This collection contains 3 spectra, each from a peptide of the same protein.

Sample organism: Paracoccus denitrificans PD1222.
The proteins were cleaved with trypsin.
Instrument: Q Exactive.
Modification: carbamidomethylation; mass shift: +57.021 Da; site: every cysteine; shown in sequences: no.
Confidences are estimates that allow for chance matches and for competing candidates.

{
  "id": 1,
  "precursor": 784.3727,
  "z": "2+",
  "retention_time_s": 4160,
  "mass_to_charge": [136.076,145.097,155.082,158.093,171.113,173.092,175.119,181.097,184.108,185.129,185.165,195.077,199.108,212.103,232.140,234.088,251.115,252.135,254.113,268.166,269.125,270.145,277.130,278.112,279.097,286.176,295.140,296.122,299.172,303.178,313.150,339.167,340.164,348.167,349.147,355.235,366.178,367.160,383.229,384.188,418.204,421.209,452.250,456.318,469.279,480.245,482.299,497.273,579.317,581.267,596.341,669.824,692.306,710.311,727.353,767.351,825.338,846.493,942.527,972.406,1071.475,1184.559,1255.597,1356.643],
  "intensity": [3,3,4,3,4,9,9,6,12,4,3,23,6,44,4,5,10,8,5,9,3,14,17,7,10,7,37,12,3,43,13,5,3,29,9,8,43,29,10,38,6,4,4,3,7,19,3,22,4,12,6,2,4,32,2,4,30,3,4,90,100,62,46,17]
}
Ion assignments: 136.076 is Imm-Y, 145.097 is int(TA-CO), 155.082 is int(TA-H2O), 158.093 is y1-NH3, 171.113 is int(PT-CO), 173.092 is int(TA), 175.119 is y1, 181.097 is int(PT-H2O), 184.108 is a2, 185.129 is int(AI), 195.077 is b2-NH3, 199.108 is int(PT), 212.103 is b2, 232.140 is y2, 252.135 is int(PTA-H2O), 268.166 is int(TAI-H2O), 270.145 is int(PTA), 279.097 is int(YD), 286.176 is int(TAI), 295.140 is b3-H2O, 296.122 is b3-NH3, 303.178 is y3, 313.150 is b3, 366.178 is b4-H2O, 367.160 is b4-NH3, 383.229 is int(PTAI), 384.188 is b4, 418.204 is y4, 469.279 is a5, 480.245 is b5-NH3, 482.299 is int(PTAIV), 497.273 is b5, 579.317 is b6-NH3, 581.267 is y5, 596.341 is b6, 669.824 is y12-H2O²⁺, 692.306 is y6-H2O, 710.311 is y6, 727.353 is y13²⁺, 825.338 is y7, 972.406 is y8, 1071.475 is y9, 1184.559 is y10, 1255.597 is y11, 1356.643 is y12
Proposed sequence: NPTAIVFDEYDAGR - 99%

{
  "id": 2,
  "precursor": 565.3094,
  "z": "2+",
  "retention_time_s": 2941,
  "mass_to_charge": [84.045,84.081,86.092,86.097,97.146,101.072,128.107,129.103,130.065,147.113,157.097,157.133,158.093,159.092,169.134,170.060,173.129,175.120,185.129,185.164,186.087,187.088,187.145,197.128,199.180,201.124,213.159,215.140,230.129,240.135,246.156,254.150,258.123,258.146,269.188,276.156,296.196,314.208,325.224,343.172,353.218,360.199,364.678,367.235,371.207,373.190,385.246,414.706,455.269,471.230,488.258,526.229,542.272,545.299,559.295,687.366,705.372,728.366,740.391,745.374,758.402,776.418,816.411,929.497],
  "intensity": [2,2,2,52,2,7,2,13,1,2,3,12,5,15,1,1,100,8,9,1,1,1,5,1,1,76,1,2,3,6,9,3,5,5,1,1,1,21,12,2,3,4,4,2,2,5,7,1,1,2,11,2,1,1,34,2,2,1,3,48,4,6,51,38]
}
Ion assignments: 84.045 is Imm-Q-NH3, 86.097 is Imm-L/I, 101.072 is Imm-Q, 157.133 is int(IA-CO), 158.093 is y1-NH3, 159.092 is Imm-W, 173.129 is a2, 175.120 is y1, 185.129 is int(IA), 185.164 is int(VI-CO), 186.087 is int(NA), 201.124 is b2, 213.159 is int(VI), 230.129 is int(AW-CO), 246.156 is y2, 258.123 is int(AW), 296.196 is b3-H2O, 314.208 is b3, 343.172 is y3-NH3, 360.199 is y3, 364.678 is y6-NH3²⁺, 367.235 is b4-H2O, 371.207 is int(IAW), 373.190 is y6²⁺, 385.246 is b4, 471.230 is y4-NH3, 488.258 is y4, 542.272 is y5-NH3, 559.295 is y5, 745.374 is y6, 816.411 is y7, 929.497 is y8
Proposed sequence: TVIAWAQNAR - 99%

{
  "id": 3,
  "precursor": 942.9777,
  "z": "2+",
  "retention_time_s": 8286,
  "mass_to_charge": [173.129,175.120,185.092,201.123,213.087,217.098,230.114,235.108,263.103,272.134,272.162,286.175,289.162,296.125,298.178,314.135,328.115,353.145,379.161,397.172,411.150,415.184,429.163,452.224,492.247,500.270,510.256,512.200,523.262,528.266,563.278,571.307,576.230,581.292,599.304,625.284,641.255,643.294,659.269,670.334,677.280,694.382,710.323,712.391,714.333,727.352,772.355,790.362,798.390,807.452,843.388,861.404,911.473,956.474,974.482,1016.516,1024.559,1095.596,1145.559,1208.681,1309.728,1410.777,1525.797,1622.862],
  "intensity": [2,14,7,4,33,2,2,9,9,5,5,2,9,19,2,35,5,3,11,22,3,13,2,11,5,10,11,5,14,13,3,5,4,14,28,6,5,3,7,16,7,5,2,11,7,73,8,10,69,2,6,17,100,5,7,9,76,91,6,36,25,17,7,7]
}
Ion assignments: 175.120 is y1, 185.092 is int(DP-CO), 213.087 is int(DP), 235.108 is a2, 263.103 is b2, 272.134 is y2-NH3, 286.175 is int(TLA), 289.162 is y2, 296.125 is int(PDT-H2O), 314.135 is int(PDT), 328.115 is int(DPD), 415.184 is int(PDTT), 429.163 is int(DPDT), 452.224 is y3, 523.262 is y4, 528.266 is int(PDTTL), 576.230 is b5, 599.304 is int(PDTTLA), 659.269 is b6-H2O, 670.334 is y5, 677.280 is b6, 710.323 is y6-NH3, 727.352 is y6, 772.355 is b7-H2O, 790.362 is b7, 798.390 is y7, 843.388 is b8-H2O, 861.404 is b8, 911.473 is y8, 956.474 is b9-H2O, 974.482 is b9, 1024.559 is y9, 1095.596 is y10, 1208.681 is y11, 1309.728 is y12, 1410.777 is y13, 1525.797 is y14, 1622.862 is y15
Proposed sequence: FDPDTTLAILAGFAYNR - 99%

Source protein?
Cobaltochelatase subunit CobS (Pden_2189, A1B437).

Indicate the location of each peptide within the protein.
FDPDTTLAILAGFAYNR (45-61), NPTAIVFDEYDAGR (130-143), TVIAWAQNAR (268-277).

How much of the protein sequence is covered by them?
41 out of 324 residues (13%).